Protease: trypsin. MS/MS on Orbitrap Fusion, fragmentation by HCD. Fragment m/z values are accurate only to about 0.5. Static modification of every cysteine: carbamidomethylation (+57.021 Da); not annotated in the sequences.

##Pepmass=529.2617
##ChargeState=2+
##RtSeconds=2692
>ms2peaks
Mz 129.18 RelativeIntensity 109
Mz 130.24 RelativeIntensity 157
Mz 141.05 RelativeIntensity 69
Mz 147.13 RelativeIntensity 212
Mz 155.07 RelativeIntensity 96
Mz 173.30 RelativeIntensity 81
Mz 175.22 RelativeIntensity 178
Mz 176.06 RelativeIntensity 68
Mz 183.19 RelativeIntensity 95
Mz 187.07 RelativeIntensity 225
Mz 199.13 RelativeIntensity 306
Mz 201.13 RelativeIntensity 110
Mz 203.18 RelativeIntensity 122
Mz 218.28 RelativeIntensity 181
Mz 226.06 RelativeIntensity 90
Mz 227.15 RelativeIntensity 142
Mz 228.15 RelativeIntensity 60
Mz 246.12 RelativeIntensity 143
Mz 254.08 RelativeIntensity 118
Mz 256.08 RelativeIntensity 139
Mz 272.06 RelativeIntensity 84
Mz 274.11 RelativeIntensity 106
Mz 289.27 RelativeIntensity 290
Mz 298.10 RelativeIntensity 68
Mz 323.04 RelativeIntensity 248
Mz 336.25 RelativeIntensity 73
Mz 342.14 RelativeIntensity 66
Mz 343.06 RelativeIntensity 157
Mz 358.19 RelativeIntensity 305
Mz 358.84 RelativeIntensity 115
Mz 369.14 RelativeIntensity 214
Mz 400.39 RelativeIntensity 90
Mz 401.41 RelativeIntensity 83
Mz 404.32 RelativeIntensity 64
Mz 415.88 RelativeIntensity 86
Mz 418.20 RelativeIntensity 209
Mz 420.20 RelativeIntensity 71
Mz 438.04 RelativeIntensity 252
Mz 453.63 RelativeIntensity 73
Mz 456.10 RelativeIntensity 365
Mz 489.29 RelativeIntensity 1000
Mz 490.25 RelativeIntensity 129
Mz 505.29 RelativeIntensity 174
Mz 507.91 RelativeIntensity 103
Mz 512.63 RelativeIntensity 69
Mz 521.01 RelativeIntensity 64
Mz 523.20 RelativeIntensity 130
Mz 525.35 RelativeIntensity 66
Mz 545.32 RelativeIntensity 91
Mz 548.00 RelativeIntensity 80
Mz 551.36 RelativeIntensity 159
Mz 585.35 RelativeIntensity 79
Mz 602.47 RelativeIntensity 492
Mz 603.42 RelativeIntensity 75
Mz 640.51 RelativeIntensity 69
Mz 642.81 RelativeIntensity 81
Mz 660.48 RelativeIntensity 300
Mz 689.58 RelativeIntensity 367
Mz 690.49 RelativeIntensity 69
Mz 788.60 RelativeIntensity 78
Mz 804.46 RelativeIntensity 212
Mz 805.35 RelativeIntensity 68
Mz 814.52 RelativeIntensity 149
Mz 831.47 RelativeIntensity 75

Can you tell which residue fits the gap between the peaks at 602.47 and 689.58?
Observed difference: 87.11. Matching residue: serine (S). Residue mass: 87.03.

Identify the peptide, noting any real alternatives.
(pyro)-QAADSIAEAAK, 0.99

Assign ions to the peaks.
489.29: y5, 602.47: y6, 689.58: y7, 456.10: b5, 289.27: y3, 369.14: b4, 147.13: y1, 804.46: y8, 418.20: y4, 218.28: y2, 551.36: b6-18, 490.25: y5 isotope, 254.08: b3, 201.13: y2-17, 129.18: y1-18, 155.07: a2, 183.19: b2, 226.06: a3, 585.35: y6-17, 603.42: y6 isotope, 690.49: y7 isotope, 640.51: b7, 805.35: y8 isotope

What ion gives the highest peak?
The ion y5 gives the peak at m/z 489.29; it corresponds to the last 5 residues (AEAAK), charge 1+.

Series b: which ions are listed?
b2, b3, b4, b5 and b7.